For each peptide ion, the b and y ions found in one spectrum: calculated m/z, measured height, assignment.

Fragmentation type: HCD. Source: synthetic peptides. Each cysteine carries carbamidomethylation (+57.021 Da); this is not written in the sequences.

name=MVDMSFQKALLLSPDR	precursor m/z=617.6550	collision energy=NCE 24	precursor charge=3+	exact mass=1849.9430
#m/e|Rel. Int.|Ion
175.119|5|y1
231.116|25|b2
237.619|1|y4²⁺
294.161|2|y5²⁺
346.143|13|b3
350.703|3|y6²⁺
387.199|19|y3
474.231|51|y4
477.184|2|b4
484.222|4|b8²⁺
506.811|3|y9²⁺
519.741|18|b9²⁺
564.216|2|b5
570.840|2|y10²⁺
576.283|12|b10²⁺
587.315|54|y5
632.825|11|b11²⁺
644.375|8|y11²⁺
687.891|20|y12²⁺
689.367|4|b12²⁺
700.399|30|y6
732.883|2|b13²⁺
753.411|14|y13²⁺
810.924|100|y14²⁺
813.483|7|y7
839.343|3|b7
860.459|19|y15²⁺
884.520|4|y8
967.438|1|b8
1012.615|2|y9
1038.475|10|b9
1151.559|11|b10
1264.643|6|b11

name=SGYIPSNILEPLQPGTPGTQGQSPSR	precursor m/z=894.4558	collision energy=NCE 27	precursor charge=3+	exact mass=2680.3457
#m/e|Rel. Int.|Ion
175.119|4|y1
308.124|50|b3
359.204|6|y3
421.208|14|b4
446.236|4|y4
507.752|62|y10²⁺
558.276|10|y11²⁺
631.316|10|y6
635.313|100|y13²⁺
699.342|10|y14²⁺
719.336|4|b7
759.374|8|y7
804.410|24|y16²⁺
832.420|16|b8
860.422|4|y8
917.444|8|y9
945.504|8|b9
1014.496|82|y10
1074.547|24|b10
1115.544|4|y11
1131.080|12|y22²⁺
1171.599|4|b11
1172.565|4|y12
1269.618|74|y13
1284.683|4|b12
1397.677|6|y14
1412.742|18|b13
1607.814|4|y16

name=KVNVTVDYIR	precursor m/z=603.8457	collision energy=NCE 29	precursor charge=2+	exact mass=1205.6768
#m/e|Rel. Int.|Ion
175.119|9|y1
228.171|9|b2
342.214|5|b3
441.282|5|b4
451.266|18|y3
566.293|8|y4
665.362|10|y5
756.425|6|b7
766.409|52|y6
865.478|17|y7
919.488|3|b8
979.521|100|y8
1078.589|37|y9

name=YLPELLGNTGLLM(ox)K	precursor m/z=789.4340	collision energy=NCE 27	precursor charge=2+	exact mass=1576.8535
#m/e|Rel. Int.|Ion
147.113|1|y1
277.155|6|b2
294.148|4|y2
407.232|3|y3
503.250|2|b4
577.338|2|y5
616.334|4|b5
651.360|100|y12²⁺
678.385|2|y6
707.902|2|y13²⁺
729.418|3|b6
786.440|1|b7
792.428|3|y7
849.450|18|y8
962.534|10|y9
1075.618|6|y10
1204.661|2|y11
1301.713|9|y12